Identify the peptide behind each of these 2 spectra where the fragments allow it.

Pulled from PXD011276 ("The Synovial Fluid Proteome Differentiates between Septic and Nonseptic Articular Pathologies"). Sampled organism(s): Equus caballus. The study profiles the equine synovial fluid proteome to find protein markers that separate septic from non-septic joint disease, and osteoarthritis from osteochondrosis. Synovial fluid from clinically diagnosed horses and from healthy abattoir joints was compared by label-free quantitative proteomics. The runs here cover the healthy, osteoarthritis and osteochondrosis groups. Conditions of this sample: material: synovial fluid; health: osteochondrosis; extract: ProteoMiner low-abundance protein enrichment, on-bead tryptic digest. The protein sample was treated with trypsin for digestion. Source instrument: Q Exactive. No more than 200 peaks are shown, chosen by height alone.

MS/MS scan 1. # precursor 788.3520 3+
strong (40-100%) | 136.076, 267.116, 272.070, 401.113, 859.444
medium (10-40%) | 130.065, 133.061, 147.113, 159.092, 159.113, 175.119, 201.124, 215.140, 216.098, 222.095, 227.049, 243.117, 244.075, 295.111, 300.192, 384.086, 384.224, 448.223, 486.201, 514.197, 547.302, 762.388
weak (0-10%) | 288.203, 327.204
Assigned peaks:
| m/z | ion |
|---|---|
| 175.12 | y1 |
| 201.12 | int(LS) |
| 216.10 | int(TN) |
| 244.08 | a2 |
| 272.07 | b2 |
| 288.20 | y2 |
| 300.19 | int(LSV) |
| 384.09 | b3-NH3 |
| 401.11 | b3 |
| 486.20 | a4 |
| 514.20 | b4 |
| 547.30 | y4 |
| 762.39 | y6 |
| 859.44 | y7 |
Sequence: C[+57.0215]Q[-17.0265]EILSVDC[+57.0215]STNNPSQMQLR (low)
Observed mass: 2362.034 Da

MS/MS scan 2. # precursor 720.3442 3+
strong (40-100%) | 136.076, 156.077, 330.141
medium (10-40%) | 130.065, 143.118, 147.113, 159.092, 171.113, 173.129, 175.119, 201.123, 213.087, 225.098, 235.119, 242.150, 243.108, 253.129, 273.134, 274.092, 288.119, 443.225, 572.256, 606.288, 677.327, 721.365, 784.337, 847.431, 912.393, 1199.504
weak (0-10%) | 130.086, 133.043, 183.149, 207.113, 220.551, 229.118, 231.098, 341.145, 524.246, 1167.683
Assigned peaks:
| m/z | ion |
|---|---|
| 136.08 | immonium Y |
| 143.12 | int(GL-CO) |
| 156.08 | y1 |
| 159.09 | immonium W |
| 171.11 | int(GL) |
| 173.13 | int(LS-CO) |
| 201.12 | int(LS) |
| 213.09 | int(DP) |
| 225.10 | y2-H2O |
| 229.12 | b3++ |
| 231.10 | int(TE) |
| 242.15 | int(GLA) |
| 243.11 | y2 |
| 273.13 | a2 |
| 288.12 | int(TEG) |
| 330.14 | y3 |
| 341.15 | int(PDQ) |
| 443.23 | y4 |
| 572.26 | b4 |
| 606.29 | y5 |
| 677.33 | y6 |
| 784.34 | b6 |
| 847.43 | y8 |
| 912.39 | b7 |
| 1199.50 | b10 |
Sequence: NWRDPDQTEGLGLAYLSSH (very high)
Monoisotopic mass: 2158.0079 Da
Error: +1.3 ppm
Bonds covered: 12 of 18
Observed mass: 2158.011 Da
Residues whose order the peaks leave open: N1-R3, P5-D6, T8-G10, G12-L13